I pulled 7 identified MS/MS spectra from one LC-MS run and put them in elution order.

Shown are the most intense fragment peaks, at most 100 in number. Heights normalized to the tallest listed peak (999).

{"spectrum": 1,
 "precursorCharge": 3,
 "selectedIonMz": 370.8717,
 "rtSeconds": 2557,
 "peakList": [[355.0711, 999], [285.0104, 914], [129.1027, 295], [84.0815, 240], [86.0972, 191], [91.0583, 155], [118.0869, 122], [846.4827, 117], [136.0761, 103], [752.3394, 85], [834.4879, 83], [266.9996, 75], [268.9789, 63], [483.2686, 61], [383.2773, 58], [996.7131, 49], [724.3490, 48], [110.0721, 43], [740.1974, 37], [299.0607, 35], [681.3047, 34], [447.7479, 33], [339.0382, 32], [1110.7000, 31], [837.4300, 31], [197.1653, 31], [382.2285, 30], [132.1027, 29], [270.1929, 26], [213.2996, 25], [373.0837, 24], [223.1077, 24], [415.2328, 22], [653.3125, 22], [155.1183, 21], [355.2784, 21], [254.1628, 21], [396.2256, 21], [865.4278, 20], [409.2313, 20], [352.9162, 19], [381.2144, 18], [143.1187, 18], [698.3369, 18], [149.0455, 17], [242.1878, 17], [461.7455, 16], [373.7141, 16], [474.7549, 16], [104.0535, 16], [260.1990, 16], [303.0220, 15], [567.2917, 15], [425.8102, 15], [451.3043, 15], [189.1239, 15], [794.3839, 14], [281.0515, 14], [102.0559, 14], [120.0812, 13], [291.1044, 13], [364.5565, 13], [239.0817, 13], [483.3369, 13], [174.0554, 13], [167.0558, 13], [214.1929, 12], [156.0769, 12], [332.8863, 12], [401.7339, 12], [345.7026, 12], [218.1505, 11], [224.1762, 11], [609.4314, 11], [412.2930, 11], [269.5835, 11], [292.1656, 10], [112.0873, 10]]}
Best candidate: KIYERTMAV (prob. 90%)
Peak assignments: {"imm K-NH3": 84.08, "imm L/I": 86.10, "imm E": 102.06, "imm M": 104.05, "imm R-NH3": 112.09, "y1": 118.09, "imm Y": 136.08, "y2": 189.12, "a2": 214.19, "b2-H2O": 224.18, "b2": 242.19, "b5++": 345.70, "b6++": 396.23, "b7++": 461.75}

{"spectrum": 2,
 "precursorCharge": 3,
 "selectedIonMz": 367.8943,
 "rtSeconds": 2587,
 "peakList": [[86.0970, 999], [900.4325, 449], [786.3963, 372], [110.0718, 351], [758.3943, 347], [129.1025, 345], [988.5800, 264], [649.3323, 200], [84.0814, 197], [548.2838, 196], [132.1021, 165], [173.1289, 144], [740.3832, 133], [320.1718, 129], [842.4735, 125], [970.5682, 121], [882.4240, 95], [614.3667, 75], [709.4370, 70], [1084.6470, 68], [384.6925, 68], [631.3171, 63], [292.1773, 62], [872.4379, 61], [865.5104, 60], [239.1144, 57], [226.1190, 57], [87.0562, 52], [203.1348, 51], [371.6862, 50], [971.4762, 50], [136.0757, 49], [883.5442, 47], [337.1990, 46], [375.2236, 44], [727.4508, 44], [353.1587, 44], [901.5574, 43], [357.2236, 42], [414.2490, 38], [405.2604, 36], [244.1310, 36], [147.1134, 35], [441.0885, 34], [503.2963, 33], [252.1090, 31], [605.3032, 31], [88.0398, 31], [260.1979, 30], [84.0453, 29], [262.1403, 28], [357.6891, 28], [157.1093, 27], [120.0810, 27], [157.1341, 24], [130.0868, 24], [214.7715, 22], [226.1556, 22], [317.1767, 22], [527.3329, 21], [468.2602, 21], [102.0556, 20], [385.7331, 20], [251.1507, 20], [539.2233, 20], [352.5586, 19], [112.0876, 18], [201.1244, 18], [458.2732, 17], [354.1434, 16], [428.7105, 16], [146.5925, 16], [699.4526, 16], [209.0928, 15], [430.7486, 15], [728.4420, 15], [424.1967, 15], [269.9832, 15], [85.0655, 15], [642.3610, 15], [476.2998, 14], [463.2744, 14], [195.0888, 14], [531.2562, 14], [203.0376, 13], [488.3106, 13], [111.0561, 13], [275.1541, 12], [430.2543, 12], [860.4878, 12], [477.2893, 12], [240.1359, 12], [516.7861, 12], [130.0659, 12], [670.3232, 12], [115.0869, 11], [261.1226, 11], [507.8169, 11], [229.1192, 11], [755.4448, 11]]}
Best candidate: SLREKLDKI (prob. 99%)
Peak assignments: {"imm E-H2O": 84.05, "imm K-NH3": 84.08, "imm L/I": 86.10, "imm D": 88.04, "imm E": 102.06, "imm R-NH3": 112.09, "y1": 132.10, "a2": 173.13, "b2": 201.12, "y2": 260.20, "b3": 357.22, "y3": 375.22, "REK internal": 414.25, "b4-H2O": 468.26, "y4": 488.31, "y8++": 507.82, "LREK internal": 527.33, "b5": 614.37, "a6": 699.45, "b6-H2O": 709.44, "b6": 727.45, "b7": 842.47, "y7-H2O": 883.54, "y7": 901.56, "b8": 970.57}

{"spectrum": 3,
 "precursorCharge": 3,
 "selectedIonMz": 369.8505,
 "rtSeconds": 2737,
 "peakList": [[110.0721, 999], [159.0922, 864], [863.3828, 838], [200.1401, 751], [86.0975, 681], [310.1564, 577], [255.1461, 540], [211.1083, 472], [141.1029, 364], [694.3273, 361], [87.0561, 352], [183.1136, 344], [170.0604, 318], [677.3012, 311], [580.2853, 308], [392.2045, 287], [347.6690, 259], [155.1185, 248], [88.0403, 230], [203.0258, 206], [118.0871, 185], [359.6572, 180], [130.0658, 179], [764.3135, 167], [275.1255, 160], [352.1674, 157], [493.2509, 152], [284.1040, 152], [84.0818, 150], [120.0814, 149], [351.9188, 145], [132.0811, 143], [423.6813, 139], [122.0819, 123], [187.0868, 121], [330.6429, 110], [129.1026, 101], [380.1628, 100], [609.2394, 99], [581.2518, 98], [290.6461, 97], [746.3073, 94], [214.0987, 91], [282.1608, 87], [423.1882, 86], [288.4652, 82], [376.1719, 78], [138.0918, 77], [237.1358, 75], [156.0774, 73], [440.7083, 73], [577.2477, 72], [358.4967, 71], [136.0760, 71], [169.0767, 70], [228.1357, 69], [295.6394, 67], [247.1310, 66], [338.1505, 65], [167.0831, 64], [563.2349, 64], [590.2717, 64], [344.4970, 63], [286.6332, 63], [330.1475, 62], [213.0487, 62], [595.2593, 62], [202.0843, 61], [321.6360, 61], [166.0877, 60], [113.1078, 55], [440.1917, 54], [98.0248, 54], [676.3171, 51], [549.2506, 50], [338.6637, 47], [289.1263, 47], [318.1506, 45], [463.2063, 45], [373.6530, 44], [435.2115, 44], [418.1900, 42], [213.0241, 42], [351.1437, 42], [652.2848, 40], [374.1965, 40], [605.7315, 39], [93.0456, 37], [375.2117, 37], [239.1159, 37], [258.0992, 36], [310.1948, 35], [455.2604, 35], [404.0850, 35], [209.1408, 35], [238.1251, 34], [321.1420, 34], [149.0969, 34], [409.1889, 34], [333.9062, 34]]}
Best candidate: NLWNSTHHV (prob. 99%)
Peak assignments: {"imm L/I": 86.10, "a1": 87.06, "imm H": 110.07, "y1": 118.09, "imm W": 159.09, "a2": 200.14, "NS internal": 202.08, "b2-NH3": 211.11, "b2": 228.14, "y2-H2O": 237.14, "y4-H2O++": 238.13, "TH internal": 239.12, "y4++": 247.13, "y2": 255.15, "HH internal": 275.13, "y5++": 290.65, "y6-H2O++": 338.66, "y6++": 347.67, "y3-H2O": 374.20, "THH internal": 376.17, "y3": 392.20, "NSTH internal": 440.19, "y7++": 440.71, "STHH internal": 463.21, "y4": 493.25, "y5": 580.29, "y6-H2O": 676.32, "y6-NH3": 677.30, "y6": 694.33, "y7-NH3": 863.38}

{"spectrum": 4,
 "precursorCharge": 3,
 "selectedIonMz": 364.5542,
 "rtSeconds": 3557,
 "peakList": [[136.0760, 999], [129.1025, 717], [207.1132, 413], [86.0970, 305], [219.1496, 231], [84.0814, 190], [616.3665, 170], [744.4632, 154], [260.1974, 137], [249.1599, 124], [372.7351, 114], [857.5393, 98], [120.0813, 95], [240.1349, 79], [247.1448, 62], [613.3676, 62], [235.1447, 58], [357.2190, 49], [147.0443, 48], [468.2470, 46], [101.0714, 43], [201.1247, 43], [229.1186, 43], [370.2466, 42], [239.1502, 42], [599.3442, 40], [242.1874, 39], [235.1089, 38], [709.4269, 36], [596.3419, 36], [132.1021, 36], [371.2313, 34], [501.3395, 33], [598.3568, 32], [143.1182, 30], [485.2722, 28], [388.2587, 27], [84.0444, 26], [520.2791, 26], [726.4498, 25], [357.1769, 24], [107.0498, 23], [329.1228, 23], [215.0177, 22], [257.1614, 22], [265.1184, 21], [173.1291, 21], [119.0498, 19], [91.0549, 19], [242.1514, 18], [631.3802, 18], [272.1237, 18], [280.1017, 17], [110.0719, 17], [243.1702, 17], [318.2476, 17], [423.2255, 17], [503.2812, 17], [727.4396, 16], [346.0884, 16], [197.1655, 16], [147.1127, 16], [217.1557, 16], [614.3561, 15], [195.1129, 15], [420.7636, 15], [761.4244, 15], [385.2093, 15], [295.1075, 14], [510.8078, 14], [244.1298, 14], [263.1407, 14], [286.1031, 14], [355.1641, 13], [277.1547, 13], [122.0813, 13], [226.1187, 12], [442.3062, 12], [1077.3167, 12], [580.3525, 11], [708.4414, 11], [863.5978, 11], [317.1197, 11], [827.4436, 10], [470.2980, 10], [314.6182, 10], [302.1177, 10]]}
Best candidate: AYLKDLQKL (prob. 99%)
Peak assignments: {"imm Q-NH3": 84.04, "imm K-NH3": 84.08, "imm L/I": 86.10, "imm Q": 101.07, "y1": 132.10, "imm Y": 136.08, "DL-CO internal": 201.12, "a2": 207.11, "DL internal": 229.12, "b2": 235.11, "LQ internal": 242.15, "y2-H2O": 242.19, "y2-NH3": 243.17, "KD internal": 244.13, "YL-CO internal": 249.16, "QK internal": 257.16, "y2": 260.20, "YL internal": 277.15, "DLQ internal": 357.18, "y3-H2O": 370.25, "y3-NH3": 371.23, "y6++": 372.74, "y3": 388.26, "y7-NH3++": 420.76, "LKDL internal": 470.30, "KDLQ internal": 485.27, "y4": 501.34, "y8++": 510.81, "YLKD internal": 520.28, "y5-H2O": 598.36, "y5-NH3": 599.34, "y5": 616.37, "y6-H2O": 726.45, "y6-NH3": 727.44, "y6": 744.46, "y7": 857.54}

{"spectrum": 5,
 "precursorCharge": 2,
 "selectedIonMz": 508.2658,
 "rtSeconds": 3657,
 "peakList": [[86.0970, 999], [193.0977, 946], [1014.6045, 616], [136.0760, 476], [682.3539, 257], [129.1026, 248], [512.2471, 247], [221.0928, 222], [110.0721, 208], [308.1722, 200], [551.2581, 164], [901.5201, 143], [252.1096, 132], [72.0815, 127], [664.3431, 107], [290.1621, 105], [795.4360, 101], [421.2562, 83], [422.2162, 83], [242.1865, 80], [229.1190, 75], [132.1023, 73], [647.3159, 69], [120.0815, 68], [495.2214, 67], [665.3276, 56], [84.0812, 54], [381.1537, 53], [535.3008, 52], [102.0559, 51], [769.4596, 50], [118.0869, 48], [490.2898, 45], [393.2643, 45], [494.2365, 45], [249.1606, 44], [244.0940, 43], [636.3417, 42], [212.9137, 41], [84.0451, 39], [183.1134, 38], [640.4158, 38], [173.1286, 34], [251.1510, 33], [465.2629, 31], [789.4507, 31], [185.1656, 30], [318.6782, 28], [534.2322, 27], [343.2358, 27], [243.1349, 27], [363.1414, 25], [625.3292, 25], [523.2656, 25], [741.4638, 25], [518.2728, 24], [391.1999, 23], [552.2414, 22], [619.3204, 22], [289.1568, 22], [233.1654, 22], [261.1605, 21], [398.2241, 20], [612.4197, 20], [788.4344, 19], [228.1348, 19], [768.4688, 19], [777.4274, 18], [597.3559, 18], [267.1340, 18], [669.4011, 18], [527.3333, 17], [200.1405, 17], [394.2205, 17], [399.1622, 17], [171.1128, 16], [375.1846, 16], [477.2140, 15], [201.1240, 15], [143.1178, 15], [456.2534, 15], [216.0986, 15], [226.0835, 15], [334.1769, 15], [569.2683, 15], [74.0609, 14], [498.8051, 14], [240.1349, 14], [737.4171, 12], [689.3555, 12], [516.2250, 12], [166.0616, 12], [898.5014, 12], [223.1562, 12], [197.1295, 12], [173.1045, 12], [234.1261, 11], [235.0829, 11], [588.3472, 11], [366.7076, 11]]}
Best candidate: GYIGIHNEI (prob. 99%)
Peak assignments: {"imm E-H2O": 84.05, "imm L/I": 86.10, "imm E": 102.06, "imm H": 110.07, "y1": 132.10, "imm Y": 136.08, "IG-CO internal": 143.12, "IG internal": 171.11, "a2": 193.10, "NE-CO internal": 216.10, "b2": 221.09, "IH-CO internal": 223.16, "NE-H2O internal": 226.08, "y2-H2O": 243.13, "NE internal": 244.09, "IH internal": 251.15, "HN internal": 252.11, "GIH internal": 308.17, "b3": 334.18, "HNE-H2O internal": 363.14, "y3": 375.18, "HNE internal": 381.15, "b4": 391.20, "y7++": 398.22, "IGIH internal": 421.26, "GIHN internal": 422.22, "y4-H2O": 494.24, "y4-NH3": 495.22, "y4": 512.25, "y5": 625.33, "y6-H2O": 664.34, "y6-NH3": 665.33, "y6": 682.35, "y7-H2O": 777.43, "y7": 795.44}

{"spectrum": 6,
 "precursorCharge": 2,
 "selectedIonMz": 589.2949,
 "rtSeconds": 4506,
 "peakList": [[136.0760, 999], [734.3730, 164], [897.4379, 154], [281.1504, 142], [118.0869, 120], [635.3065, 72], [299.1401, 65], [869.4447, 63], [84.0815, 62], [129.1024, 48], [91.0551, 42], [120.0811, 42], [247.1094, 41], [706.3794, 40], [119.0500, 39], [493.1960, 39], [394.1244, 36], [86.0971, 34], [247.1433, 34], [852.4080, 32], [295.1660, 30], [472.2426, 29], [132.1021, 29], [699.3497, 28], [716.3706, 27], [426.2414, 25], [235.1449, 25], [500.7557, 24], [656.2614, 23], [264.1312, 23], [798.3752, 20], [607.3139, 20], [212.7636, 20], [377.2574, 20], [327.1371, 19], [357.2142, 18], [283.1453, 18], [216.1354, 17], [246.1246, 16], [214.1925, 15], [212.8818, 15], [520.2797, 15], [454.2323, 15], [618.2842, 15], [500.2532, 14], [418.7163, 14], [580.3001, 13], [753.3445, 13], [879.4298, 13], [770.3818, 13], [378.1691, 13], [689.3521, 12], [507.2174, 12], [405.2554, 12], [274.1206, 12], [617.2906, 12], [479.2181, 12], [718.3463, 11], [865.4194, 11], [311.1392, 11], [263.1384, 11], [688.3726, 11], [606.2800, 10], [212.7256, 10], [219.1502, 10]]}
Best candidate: KLDDYVYYV (prob. 99%)
Peak assignments: {"imm K-NH3": 84.08, "imm L/I": 86.10, "y1": 118.09, "imm Y": 136.08, "a2": 214.19, "y2-H2O": 263.14, "y2": 281.15, "YY-CO internal": 299.14, "YY internal": 327.14, "b3": 357.21, "DYV internal": 378.17, "DDY internal": 394.12, "b4-H2O": 454.23, "b4": 472.24, "DDYV internal": 493.20, "a5": 607.31, "b5-H2O": 617.29, "b5-NH3": 618.28, "b5": 635.31, "a6": 706.38, "b6-H2O": 716.37, "b6": 734.37, "a7": 869.44, "b7-H2O": 879.43, "b7": 897.44}

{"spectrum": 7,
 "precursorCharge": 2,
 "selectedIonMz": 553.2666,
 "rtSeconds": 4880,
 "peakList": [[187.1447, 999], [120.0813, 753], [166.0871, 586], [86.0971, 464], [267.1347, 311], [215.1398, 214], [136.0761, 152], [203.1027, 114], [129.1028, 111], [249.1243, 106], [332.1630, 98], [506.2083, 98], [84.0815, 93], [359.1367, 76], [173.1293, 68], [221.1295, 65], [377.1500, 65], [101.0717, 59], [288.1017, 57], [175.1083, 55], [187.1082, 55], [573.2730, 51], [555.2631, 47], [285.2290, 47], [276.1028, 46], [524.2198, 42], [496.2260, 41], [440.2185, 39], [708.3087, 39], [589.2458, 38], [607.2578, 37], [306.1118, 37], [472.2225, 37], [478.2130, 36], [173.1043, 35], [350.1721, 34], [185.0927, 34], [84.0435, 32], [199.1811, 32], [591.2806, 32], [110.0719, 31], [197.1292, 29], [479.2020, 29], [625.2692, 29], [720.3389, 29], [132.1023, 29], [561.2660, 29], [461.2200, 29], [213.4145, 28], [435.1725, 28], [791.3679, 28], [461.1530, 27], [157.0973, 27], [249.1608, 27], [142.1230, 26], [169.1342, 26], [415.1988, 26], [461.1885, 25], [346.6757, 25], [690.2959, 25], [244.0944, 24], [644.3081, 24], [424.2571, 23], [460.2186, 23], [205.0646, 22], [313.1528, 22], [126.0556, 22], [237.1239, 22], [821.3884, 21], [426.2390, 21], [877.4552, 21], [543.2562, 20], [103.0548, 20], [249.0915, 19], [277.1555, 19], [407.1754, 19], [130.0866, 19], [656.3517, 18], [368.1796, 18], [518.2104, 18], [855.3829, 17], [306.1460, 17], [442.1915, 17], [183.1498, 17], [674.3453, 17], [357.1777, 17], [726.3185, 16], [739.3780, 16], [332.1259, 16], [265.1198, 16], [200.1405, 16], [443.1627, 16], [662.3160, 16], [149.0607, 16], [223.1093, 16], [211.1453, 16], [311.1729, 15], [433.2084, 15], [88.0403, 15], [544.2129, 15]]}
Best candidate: TIAGM[+15.9949]TFTTF (prob. 99%)
Peak assignments: {"imm L/I": 86.10, "imm F": 120.08, "y1": 166.09, "TT-CO internal": 175.11, "TT-H2O internal": 185.09, "a2": 187.14, "b2-H2O": 197.13, "TT internal": 203.10, "GM[+15.9949] internal": 205.06, "b2": 215.14, "M[+15.9949]T internal": 249.09, "y2-H2O": 249.12, "y2": 267.13, "AGM[+15.9949] internal": 276.10, "GM[+15.9949]T-H2O internal": 288.10, "GM[+15.9949]T internal": 306.11, "y3-H2O": 350.17, "y3": 368.18, "AGM[+15.9949]T internal": 377.15, "b5-CH4SO": 426.24, "b5-H2O": 472.22, "b6-H2O": 573.27, "b6": 591.28, "b7-H2O": 720.34, "b8-H2O": 821.39}

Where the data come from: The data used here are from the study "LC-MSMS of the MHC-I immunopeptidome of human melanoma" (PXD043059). The analysed material came from Homo sapiens. Sample conditions: extract: MHC class I immunoprecipitated peptides. Take into account that no protease digestion was applied to these peptides. These spectra were measured on orbitrap.